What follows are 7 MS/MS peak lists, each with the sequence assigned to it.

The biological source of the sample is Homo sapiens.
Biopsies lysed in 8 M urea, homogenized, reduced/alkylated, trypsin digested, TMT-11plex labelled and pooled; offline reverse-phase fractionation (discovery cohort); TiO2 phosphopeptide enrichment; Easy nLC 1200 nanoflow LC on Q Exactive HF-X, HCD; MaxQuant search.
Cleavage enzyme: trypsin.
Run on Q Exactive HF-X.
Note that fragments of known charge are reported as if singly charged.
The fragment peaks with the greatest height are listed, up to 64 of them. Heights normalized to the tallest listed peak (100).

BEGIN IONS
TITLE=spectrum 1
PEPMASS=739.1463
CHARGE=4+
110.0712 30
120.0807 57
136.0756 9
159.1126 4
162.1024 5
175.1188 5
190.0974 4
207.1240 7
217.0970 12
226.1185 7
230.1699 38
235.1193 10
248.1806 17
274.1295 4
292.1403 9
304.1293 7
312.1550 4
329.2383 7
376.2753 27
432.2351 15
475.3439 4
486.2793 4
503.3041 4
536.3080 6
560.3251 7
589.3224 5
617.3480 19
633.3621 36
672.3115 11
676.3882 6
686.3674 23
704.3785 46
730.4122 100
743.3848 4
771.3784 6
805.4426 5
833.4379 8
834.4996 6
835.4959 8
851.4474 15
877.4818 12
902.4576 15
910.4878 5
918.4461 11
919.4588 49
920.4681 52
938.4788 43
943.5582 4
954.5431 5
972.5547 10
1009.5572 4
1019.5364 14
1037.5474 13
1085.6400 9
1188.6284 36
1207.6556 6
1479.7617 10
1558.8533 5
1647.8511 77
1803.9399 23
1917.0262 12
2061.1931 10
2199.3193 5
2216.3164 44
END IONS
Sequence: (tmt)-VSSGGSFSVLGVPAGPHPDVFPPC(cam)K(tmt) (0.99)
Share of listed intensity explained: 72%; Bond coverage: 18 of 24; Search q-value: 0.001; Order not fixed by the main ion series: P13-A14, G15-H17, P18-V20
Ion assignments:
immonium H: 110.0712
immonium F: 120.0807
internal-PH-CO: 207.1240
internal-PAG: 226.1185
cleaved tag: 230.1699
internal-PH: 235.1193
internal-GPH: 292.1403
internal-PDV: 312.1550
b1: 329.2383
y1: 376.2753
b3: 503.3041
y2: 536.3080
b4: 560.3251
b5: 617.3480
y3: 633.3621
a6: 676.3882
b6-H2O: 686.3674
b6: 704.3785
y4: 730.4122
b7-H2O: 833.4379
b7: 851.4474
y5: 877.4818
a8: 910.4878
b8-H2O: 920.4681
b8: 938.4788
a9: 1009.5572
b9-H2O: 1019.5364
b9: 1037.5474
y8: 1188.6284
b11: 1207.6556
y11: 1479.7617
y13: 1647.8511
y15: 1803.9399
y16: 1917.0262

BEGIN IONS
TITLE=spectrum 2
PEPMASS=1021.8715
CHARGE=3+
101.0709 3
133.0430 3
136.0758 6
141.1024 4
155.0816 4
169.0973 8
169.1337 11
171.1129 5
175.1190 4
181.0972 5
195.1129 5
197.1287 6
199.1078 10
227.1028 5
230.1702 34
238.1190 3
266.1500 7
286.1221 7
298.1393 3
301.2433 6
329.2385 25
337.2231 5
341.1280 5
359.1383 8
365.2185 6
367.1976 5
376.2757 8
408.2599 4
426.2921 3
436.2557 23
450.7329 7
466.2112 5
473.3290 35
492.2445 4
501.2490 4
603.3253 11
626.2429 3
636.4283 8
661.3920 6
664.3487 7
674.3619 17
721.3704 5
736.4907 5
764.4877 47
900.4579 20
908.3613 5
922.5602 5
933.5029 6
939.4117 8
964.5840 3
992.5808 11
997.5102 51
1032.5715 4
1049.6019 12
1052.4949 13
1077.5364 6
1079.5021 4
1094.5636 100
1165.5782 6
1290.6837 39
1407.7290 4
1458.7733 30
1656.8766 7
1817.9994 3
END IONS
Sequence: (tmt)-VPPLQPMGPTC(cam)PTPAPVPPPEAPSPFR (0.99)
Share of listed intensity explained: 83%; Bond coverage: 15 of 26; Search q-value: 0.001; Order not fixed by the main ion series: P3-L4, P6-M7, P9-C11, P12-T13, P14-A15, P16-V17, P20-E21, P23-F26
Ion assignments:
immonium Q: 101.0709
immonium C(cam): 133.0430
internal-PA-CO: 141.1024
internal-GP: 155.0816
internal-PA: 169.0973
internal-PV-CO: 169.1337
internal-PT-CO: 171.1129
y1: 175.1190
internal-PT-H2O: 181.0972
internal-PP: 195.1129
internal-PV: 197.1287
internal-PT: 199.1078
internal-PE: 227.1028
cleaved tag: 230.1702
internal-PAP: 266.1500
internal-PMG: 286.1221
internal-PEA: 298.1393
a1: 301.2433
b1: 329.2385
internal-PTC(cam)-H2O: 341.1280
internal-PTC(cam): 359.1383
internal-PAPV: 365.2185
internal-PTPA: 367.1976
b2: 426.2921
internal-PPLQ: 436.2557
y8^2+: 450.7329
internal-PPPEA: 492.2445
y5: 603.3253
b4: 636.4283
internal-PPLQPM: 664.3487
y6: 674.3619
y14-NH3^2+: 721.3704
a5: 736.4907
b5: 764.4877
y8: 900.4579
a7: 964.5840
b7: 992.5808
y9: 997.5102
b8-NH3: 1032.5715
b8: 1049.6019
y10-NH3: 1077.5364
y10: 1094.5636
y12: 1290.6837
b11: 1407.7290
y14: 1458.7733
y16: 1656.8766

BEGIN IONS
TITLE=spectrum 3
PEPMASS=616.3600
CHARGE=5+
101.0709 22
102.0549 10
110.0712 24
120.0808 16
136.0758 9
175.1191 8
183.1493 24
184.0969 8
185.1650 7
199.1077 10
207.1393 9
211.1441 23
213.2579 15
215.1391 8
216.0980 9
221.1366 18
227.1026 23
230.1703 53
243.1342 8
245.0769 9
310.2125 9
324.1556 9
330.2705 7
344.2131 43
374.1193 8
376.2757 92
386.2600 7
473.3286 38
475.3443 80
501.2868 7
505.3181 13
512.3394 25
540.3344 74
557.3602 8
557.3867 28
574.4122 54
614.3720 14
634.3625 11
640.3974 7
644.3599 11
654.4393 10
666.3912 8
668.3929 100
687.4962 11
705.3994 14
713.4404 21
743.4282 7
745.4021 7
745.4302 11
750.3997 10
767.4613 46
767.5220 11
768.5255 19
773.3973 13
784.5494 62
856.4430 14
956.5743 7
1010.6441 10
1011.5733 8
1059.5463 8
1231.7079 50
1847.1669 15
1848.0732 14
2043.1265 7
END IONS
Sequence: (tmt)-GGPVQVLEDEELK(tmt)SQPEPLVVK(tmt) (0.90)
Share of listed intensity explained: 65%; Bond coverage: 10 of 21; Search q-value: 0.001; Order not fixed by the main ion series: G1-G2, P3-V4, L7-Q15, P16-E17
Ion assignments:
immonium Q: 101.0709
immonium E: 102.0549
internal-PL-CO: 183.1493
internal-PE-CO: 199.1077
internal-PL: 211.1441
internal-LE-CO: 215.1391
internal-SQ: 216.0980
internal-PE: 227.1026
cleaved tag: 230.1703
internal-LE: 243.1342
internal-ED: 245.0769
internal-PLV: 310.2125
internal-PEP: 324.1556
b2: 344.2131
internal-EDE: 374.1193
y1: 376.2757
y2: 475.3443
a4: 512.3394
b4: 540.3344
y3-NH3: 557.3867
y3: 574.4122
a5: 640.3974
b5: 668.3929
y4: 687.4962
b6: 767.4613
y5-NH3: 767.5220
y5: 784.5494
y7: 1010.6441

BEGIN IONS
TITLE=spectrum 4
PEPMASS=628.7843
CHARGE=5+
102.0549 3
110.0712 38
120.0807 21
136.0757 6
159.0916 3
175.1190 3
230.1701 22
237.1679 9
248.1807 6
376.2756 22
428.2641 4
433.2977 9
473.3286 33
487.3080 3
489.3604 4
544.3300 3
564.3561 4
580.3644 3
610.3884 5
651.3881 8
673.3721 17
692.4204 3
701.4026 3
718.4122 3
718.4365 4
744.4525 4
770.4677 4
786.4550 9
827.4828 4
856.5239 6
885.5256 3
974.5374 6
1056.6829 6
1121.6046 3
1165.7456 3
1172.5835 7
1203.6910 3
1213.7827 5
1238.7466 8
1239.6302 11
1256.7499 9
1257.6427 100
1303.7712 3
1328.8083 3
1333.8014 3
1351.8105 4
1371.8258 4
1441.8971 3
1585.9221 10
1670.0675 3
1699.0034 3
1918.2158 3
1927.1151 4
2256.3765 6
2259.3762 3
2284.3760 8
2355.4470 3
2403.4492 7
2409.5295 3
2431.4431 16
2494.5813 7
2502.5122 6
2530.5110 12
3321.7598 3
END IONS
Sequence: (tmt)-TIGGDLVEK(tmt)VDLIDK(tmt)FVHPK(tmt) (0.99)
Share of listed intensity explained: 53%; Bond coverage: 13 of 19; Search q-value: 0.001; Order not fixed by the main ion series: T1-D5, E8-K9, V10-D11
Ion assignments:
immonium E: 102.0549
immonium H: 110.0712
immonium F: 120.0807
cleaved tag: 230.1701
y2^2+: 237.1679
y1: 376.2756
y2: 473.3286
internal-EK(tmt): 487.3080
y3: 610.3884
b5: 673.3721
internal-EK(tmt)VD: 701.4026
b6: 786.4550
y5: 856.5239
b7: 885.5256
y6: 1213.7827
b17-H2O^2+: 1256.7499
y7: 1328.8083
b9: 1371.8258
y8: 1441.8971
b11: 1585.9221
b12: 1699.0034
b14: 1927.1151
a15: 2256.3765
b15: 2284.3760
a16: 2403.4492
b16: 2431.4431
a17: 2502.5122
b17: 2530.5110

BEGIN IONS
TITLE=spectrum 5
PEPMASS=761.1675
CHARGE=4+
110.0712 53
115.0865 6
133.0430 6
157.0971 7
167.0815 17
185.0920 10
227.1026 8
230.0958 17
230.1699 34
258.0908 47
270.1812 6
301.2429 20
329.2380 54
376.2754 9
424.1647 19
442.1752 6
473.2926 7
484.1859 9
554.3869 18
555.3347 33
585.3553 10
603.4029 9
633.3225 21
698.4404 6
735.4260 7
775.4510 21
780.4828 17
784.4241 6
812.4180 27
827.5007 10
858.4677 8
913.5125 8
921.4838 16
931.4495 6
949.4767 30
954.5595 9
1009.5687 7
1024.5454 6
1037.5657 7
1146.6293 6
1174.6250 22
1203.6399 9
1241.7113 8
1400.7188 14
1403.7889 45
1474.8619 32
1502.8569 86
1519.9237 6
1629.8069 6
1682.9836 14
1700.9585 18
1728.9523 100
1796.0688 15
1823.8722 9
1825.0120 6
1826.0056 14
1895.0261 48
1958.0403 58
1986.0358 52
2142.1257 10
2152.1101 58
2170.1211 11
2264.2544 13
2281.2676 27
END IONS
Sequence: (tmt)-TAAC(cam)PNSSEVLYTSAK(tmt)EELK(tmt)R (0.90)
Share of listed intensity explained: 8%; Bond coverage: 6 of 20; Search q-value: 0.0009; Order not fixed by the main ion series: T1-A3, P5-S7, S8-V10, T13-R21
Ion assignments:
immonium C(cam): 133.0430
cleaved tag: 230.1699
b3: 473.2926
b4: 633.3225
b7: 931.4495
y9: 1519.9237
y10: 1682.9836
y11: 1796.0688

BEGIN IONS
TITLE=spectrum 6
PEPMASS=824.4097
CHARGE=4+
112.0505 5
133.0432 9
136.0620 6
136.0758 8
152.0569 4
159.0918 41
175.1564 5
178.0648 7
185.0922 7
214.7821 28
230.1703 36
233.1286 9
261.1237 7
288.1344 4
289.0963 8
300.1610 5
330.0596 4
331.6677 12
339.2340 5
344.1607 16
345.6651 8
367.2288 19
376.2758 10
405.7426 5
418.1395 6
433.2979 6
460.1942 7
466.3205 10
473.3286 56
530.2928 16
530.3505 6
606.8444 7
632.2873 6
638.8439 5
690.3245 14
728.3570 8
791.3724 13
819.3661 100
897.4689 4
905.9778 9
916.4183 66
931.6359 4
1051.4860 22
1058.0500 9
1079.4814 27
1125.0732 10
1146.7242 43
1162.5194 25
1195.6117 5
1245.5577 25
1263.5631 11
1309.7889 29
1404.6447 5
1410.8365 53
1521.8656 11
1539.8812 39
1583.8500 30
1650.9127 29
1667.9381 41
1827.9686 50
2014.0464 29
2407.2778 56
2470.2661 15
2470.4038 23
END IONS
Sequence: (tmt)-HYC(cam)EPYTTWC(cam)QETYSQTK(tmt)PK(tmt) (0.99)
Share of listed intensity explained: 74%; Bond coverage: 18 of 19; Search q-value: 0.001; Order not fixed by the main ion series: T17-K18
Ion assignments:
immonium C(cam): 133.0432
immonium Y: 136.0758
immonium W: 159.0918
cleaved tag: 230.1703
internal-PY-CO: 233.1286
internal-PY: 261.1237
internal-TW: 288.1344
internal-C(cam)Q: 289.0963
a1: 339.2340
b3^2+: 345.6651
b1: 367.2288
y1: 376.2758
internal-C(cam)QE: 418.1395
y4^2+: 466.3205
y2: 473.3286
b2: 530.2928
y5^2+: 530.3505
b8-H2O^2+: 632.2873
b3: 690.3245
a4: 791.3724
b4: 819.3661
y11-NH3^2+: 905.9778
b5: 916.4183
y4: 931.6359
a6: 1051.4860
y13^2+: 1058.0500
b6: 1079.4814
y6: 1146.7242
b7-H2O: 1162.5194
b8-H2O: 1263.5631
y7: 1309.7889
y8: 1410.8365
y9-H2O: 1521.8656
y9: 1539.8812
y10-NH3: 1650.9127
y10: 1667.9381
y11: 1827.9686
y12: 2014.0464

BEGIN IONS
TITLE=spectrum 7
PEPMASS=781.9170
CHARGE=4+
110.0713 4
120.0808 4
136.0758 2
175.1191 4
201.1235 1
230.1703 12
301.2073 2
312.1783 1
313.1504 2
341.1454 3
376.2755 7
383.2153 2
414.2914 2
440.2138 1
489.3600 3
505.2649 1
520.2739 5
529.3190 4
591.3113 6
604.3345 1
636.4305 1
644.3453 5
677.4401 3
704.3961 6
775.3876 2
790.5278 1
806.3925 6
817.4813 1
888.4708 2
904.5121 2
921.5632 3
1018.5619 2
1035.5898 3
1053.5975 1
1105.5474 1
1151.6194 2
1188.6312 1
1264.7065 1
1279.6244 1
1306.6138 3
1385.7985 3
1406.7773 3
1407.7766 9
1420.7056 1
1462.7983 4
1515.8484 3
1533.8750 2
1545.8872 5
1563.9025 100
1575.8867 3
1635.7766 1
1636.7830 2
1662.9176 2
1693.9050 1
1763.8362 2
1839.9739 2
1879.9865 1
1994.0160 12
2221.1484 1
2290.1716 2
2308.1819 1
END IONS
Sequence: (tmt)-GMSVSDLADK(tmt)LSTDDLNSLIAHAHR (0.99)
Share of listed intensity explained: 30%; Bond coverage: 17 of 24; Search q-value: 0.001; Order not fixed by the main ion series: G1-S3, S5-D6, L7-D9, T13-D15
Ion assignments:
immonium H: 110.0713
y1: 175.1191
cleaved tag: 230.1703
y2: 312.1783
y3: 383.2153
b3: 505.2649
y4: 520.2739
y5: 591.3113
b4: 604.3345
y6: 704.3961
y14^2+: 775.3876
b6: 806.3925
y7: 817.4813
y8: 904.5121
y9: 1018.5619
b9: 1105.5474
y19-NH3^2+: 1151.6194
b10: 1462.7983
b11: 1575.8867
b12: 1662.9176
b15: 1994.0160
b17: 2221.1484
b18-H2O: 2290.1716
b18: 2308.1819